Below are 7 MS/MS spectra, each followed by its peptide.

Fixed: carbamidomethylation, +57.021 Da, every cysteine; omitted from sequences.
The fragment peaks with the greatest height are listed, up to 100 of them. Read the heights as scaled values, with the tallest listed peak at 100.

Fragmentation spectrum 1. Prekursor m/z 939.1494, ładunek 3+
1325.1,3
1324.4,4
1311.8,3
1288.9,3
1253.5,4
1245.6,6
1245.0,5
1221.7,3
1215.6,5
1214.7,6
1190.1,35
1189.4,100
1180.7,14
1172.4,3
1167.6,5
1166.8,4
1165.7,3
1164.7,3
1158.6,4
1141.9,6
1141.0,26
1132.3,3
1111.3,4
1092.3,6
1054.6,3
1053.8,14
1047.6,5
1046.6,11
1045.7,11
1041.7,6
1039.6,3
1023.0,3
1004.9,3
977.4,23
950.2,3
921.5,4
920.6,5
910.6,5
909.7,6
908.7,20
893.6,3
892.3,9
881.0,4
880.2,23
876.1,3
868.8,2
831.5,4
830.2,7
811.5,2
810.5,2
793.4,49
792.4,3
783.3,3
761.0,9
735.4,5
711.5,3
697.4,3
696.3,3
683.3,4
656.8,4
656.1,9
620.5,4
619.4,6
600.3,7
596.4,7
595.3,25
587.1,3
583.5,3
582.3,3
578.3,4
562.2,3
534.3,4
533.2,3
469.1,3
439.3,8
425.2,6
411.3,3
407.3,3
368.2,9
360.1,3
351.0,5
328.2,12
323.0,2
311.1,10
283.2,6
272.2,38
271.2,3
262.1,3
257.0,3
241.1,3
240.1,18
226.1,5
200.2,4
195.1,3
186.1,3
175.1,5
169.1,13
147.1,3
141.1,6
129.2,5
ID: APAAQPPTEHGPPPPRPAPGPAEPPEPR
Estimated confidence: confident, 99%
Annotation:
- a2, 141.1
- b2, 169.1
- y1, 175.1
- b3, 240.1
- y2, 272.2
- b4, 311.1
- b5, 439.3
- y5, 595.3
- y5 M+1, 596.4
- y22^3, 761.0
- y23^3, 793.4
- y16^2, 831.5
- y17^2, 880.2
- y18^2, 908.7
- y19^2, 977.4
- y20^2, 1041.7
- y22^2, 1141.0
- y23^2, 1189.4
- y12, 1214.7
- y12 M+1, 1215.6
- y25^2, 1288.9
- y26^2, 1324.4

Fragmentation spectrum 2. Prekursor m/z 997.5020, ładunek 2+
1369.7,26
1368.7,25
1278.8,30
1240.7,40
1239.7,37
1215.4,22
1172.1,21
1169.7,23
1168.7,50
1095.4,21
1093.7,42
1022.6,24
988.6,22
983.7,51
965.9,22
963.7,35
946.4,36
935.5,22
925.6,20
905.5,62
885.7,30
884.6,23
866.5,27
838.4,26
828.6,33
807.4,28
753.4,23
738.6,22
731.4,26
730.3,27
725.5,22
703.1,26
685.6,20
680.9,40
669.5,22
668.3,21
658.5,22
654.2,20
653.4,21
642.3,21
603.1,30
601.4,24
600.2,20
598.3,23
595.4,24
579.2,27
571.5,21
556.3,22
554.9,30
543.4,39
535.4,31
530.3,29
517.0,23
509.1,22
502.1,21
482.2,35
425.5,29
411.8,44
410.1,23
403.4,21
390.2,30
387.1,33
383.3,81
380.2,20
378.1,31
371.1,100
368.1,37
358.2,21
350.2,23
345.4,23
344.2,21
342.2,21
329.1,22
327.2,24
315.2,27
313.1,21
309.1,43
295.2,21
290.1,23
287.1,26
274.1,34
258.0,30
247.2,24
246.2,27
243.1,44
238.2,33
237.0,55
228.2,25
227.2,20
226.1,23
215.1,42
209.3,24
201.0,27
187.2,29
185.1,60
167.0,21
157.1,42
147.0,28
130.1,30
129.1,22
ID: ALPSADAEANAVCEIVHVK
Estimated confidence: confident, 99%
Annotation:
- y1-H2O, 129.1
- y1, 147.0
- a2, 157.1
- b2, 185.1
- y2-H2O, 228.2
- y2, 246.2
- y3, 383.3
- y4, 482.2
- y5, 595.4
- a7, 598.3
- y7, 884.6
- y17^2, 905.5
- y8, 983.7
- precursor-H2O^2, 988.6
- y10, 1168.7
- y10 M+1, 1169.7
- y11, 1239.7
- y12, 1368.7
- y12 M+1, 1369.7

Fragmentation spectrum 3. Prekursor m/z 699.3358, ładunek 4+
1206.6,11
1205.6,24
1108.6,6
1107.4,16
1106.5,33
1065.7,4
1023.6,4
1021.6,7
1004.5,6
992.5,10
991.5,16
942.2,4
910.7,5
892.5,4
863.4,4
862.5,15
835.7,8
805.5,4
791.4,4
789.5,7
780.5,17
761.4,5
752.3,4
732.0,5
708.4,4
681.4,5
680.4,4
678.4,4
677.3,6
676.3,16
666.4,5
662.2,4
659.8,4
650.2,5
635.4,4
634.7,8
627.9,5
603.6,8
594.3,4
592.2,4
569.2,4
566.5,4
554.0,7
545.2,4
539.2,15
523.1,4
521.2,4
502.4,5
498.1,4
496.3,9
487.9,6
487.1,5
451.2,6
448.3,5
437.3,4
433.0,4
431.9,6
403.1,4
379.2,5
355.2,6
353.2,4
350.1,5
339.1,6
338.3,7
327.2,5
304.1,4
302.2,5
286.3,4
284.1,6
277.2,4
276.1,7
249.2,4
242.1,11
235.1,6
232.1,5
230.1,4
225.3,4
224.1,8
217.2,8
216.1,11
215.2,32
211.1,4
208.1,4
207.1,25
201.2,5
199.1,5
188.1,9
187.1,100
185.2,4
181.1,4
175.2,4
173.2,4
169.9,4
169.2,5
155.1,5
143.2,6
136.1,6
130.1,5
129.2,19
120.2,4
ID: TLSFDTSKLNQPGSIVDEGEHCFGR
Estimated confidence: confident, 99%
Annotation:
- imm F, 120.2
- y1, 175.2
- a2, 187.1
- b2, 215.2
- y2, 232.1
- b3, 302.2
- y3, 379.2
- y8^2, 496.3
- y4, 539.2
- y5, 676.3
- y5 M+1, 677.3
- y14^2, 780.5
- y6, 805.5
- y7 or b8-H2O, 862.5
- y8, 991.5
- y8 M+1, 992.5
- y9, 1106.5
- y9 M+1, 1107.4
- y10, 1205.6
- y10 M+1, 1206.6

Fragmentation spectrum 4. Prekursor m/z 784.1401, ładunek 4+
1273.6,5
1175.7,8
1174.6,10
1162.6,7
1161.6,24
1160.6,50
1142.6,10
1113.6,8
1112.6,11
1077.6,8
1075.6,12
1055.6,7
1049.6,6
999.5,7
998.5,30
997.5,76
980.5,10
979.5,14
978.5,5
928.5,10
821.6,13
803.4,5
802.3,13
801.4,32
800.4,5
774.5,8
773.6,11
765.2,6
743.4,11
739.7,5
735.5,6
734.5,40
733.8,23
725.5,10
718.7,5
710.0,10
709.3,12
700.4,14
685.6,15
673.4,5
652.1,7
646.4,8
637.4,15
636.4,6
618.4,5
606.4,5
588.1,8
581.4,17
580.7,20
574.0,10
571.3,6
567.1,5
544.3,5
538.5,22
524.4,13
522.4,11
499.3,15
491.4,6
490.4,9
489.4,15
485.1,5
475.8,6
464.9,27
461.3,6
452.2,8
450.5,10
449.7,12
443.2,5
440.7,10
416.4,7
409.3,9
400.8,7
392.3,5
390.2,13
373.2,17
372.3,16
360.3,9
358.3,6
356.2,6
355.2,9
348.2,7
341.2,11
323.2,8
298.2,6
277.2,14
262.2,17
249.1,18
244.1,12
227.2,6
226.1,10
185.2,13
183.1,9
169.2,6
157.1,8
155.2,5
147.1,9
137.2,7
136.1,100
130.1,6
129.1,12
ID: SPEEGAETPVYLALLPPGAEGPHGQFVQDK
Estimated confidence: confident, 99%
Annotation:
- y1-H2O, 129.1
- imm Y, 136.1
- y1, 147.1
- a2, 157.1
- b2, 185.2
- y2-H2O, 244.1
- y2, 262.2
- y3-H2O, 372.3
- y3-NH3, 373.2
- y3, 390.2
- b4, 443.2
- y4, 489.4
- b6, 571.3
- y5-H2O, 618.4
- y5, 636.4
- y13^2, 685.6
- b7, 700.4
- y15-H2O^2, 773.6
- b8, 801.4
- b8 M+1, 802.3
- y7, 821.6
- b10-H2O, 979.5
- b10-H2O M+1, 980.5
- b10, 997.5
- b10 M+1, 998.5
- y9, 1055.6
- y10, 1112.6
- y10 M+1, 1113.6
- b11-H2O, 1142.6
- b11, 1160.6
- b11 M+1, 1161.6
- b12, 1273.6

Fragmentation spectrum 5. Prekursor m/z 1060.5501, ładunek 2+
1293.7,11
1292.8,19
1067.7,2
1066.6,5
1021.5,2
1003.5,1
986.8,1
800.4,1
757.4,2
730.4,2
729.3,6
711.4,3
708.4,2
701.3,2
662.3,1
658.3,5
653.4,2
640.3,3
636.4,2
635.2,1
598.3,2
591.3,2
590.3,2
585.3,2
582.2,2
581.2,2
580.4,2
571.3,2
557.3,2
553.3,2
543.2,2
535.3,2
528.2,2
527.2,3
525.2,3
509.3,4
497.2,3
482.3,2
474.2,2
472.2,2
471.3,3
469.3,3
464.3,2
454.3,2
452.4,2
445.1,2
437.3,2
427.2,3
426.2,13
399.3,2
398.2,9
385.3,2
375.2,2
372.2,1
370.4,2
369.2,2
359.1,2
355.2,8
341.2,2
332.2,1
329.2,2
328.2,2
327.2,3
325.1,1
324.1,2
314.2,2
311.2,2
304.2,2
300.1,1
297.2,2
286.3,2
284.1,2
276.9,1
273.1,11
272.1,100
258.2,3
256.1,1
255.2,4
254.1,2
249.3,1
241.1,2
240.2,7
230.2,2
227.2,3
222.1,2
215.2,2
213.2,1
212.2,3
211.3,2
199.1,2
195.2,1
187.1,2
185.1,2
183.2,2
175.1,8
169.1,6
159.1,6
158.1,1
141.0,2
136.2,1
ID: APAWATMVPEPISALPTDPR
Estimated confidence: confident, 99%
Annotation:
- a2, 141.0
- imm W, 159.1
- b2, 169.1
- y1, 175.1
- a3, 212.2
- b3, 240.2
- y2-H2O, 254.1
- y2-NH3, 255.2
- y2, 272.1
- a4, 398.2
- b4, 426.2
- b4 M+1, 427.2
- a5, 469.3
- y4-NH3, 471.3
- b5, 497.2
- b6-H2O, 580.4
- y5, 585.3
- b7-H2O, 711.4
- b7, 729.3
- b7 M+1, 730.4
- y10, 1066.6
- y10 M+1, 1067.7
- y12, 1292.8
- y12 M+1, 1293.7

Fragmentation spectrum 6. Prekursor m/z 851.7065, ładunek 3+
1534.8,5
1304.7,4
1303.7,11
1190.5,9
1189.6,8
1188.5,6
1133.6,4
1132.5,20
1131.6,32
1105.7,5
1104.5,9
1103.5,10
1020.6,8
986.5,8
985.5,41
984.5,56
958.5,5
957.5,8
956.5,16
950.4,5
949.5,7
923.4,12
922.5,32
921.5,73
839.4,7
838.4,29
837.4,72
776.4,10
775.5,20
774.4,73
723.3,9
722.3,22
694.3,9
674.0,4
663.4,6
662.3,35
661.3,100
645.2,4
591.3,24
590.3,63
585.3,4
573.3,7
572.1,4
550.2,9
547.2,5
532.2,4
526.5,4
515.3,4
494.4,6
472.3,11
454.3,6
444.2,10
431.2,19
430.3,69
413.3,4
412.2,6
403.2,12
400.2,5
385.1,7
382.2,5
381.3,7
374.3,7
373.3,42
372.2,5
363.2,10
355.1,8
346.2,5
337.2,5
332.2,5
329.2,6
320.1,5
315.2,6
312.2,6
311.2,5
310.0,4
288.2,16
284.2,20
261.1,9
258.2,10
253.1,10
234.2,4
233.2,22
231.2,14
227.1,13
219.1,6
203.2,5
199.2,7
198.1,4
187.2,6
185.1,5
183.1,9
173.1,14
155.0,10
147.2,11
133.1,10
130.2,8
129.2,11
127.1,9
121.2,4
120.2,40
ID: (-17.03)-QVTCLHDFFGDDDVFIACGPEK
Estimated confidence: confident, 99%
Annotation:
- imm F, 120.2
- y1-H2O, 129.2
- y1, 147.2
- a2, 183.1
- y3^2, 187.2
- y2-H2O, 258.2
- a3, 284.2
- b3, 312.2
- y3, 373.3
- y3 M+1, 374.3
- y4-H2O, 412.2
- y4, 430.3
- y4 M+1, 431.2
- a4, 444.2
- b4-H2O, 454.3
- b4, 472.3
- y5-NH3, 573.3
- b5, 585.3
- y5, 590.3
- y5 M+1, 591.3
- y6, 661.3
- y6 M+1, 662.3
- a6, 694.3
- b6, 722.3
- b6 M+1, 723.3
- y7, 774.4
- y7 M+1, 775.5
- b7, 837.4
- b7 M+1, 838.4
- y8, 921.5
- y8 M+1, 922.5
- a8, 956.5
- b8, 984.5
- b8 M+1, 985.5
- y9, 1020.6
- a9, 1103.5
- b9, 1131.6
- b9 M+1, 1132.5
- b10, 1188.5
- b11, 1303.7
- b11 M+1, 1304.7

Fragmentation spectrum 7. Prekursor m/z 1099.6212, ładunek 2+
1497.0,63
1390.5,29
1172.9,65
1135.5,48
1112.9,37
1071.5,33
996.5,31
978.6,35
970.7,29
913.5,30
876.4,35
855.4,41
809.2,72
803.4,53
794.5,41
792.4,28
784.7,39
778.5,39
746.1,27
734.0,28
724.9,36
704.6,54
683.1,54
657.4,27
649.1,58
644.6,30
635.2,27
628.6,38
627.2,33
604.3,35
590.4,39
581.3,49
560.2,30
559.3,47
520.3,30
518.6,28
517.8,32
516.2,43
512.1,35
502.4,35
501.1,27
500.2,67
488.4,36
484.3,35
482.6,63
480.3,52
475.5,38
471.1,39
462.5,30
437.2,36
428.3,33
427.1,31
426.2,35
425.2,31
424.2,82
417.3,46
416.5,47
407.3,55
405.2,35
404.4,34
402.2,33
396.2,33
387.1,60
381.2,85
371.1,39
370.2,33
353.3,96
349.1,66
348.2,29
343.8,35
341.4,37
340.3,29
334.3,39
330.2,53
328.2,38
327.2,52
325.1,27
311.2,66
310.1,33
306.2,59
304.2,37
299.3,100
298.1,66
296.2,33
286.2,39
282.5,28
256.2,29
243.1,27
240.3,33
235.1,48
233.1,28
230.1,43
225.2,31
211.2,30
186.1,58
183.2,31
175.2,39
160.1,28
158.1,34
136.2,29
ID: ANLAAYVPLLTQGWAEILVR
Estimated confidence: confident, 99%
Annotation:
- imm Y, 136.2
- a2, 158.1
- y1, 175.2
- b2, 186.1
- y2-H2O, 256.2
- b3, 299.3
- b4, 370.2
- y3, 387.1
- b5-NH3, 424.2
- b5-NH3 M+1, 425.2
- y4, 500.2
- y4 M+1, 501.1
- b6, 604.3
- b9, 913.5
- y9, 1071.5
- y10, 1172.9

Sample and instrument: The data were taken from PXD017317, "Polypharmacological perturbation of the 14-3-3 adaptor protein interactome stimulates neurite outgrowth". Sampled organism(s): Rattus norvegicus. Proteolytic enzyme: trypsin. The peptides were measured on Orbitrap Fusion. MS2 resolution: low (0.5 m/z tolerance).